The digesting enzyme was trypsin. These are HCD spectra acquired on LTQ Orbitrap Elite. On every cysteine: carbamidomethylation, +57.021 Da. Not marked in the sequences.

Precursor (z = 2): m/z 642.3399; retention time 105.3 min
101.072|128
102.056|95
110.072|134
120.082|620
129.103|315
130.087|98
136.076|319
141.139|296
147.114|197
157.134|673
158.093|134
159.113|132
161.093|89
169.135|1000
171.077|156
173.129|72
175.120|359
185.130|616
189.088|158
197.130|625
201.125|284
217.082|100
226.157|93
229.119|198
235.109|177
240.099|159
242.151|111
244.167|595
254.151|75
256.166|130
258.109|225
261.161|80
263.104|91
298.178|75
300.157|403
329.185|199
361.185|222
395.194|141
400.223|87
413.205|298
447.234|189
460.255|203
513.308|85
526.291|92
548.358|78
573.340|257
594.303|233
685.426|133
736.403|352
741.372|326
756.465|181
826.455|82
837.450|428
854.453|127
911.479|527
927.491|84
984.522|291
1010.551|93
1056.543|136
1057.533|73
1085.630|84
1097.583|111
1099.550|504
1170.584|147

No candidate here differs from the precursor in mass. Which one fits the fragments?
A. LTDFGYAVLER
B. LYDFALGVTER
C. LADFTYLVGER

Candidate C. Matched b and y fragment ions: 2 for A, 2 for B and 11 for C.

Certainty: 0.99
Peak annotations: 102.056 is imm E, 120.082 is imm F, 136.076 is imm Y, 157.134 is a2, 158.093 is y1-NH3, 175.120 is y1, 185.130 is b2, 300.157 is b3, 361.185 is y3, 460.255 is y4, 573.340 is y5, 736.403 is y6, 837.450 is y7, 984.522 is y8, 1099.550 is y9, 1170.584 is y10
Looks chimeric with: TSSVGLFFGAGSR, charge 2, m/z 643.33; its peaks: 189.088 is b2, 447.234 is y5, 594.303 is y6, 741.372 is y7, 854.453 is y8, 911.479 is y9, 1010.551 is y10, 1097.583 is y11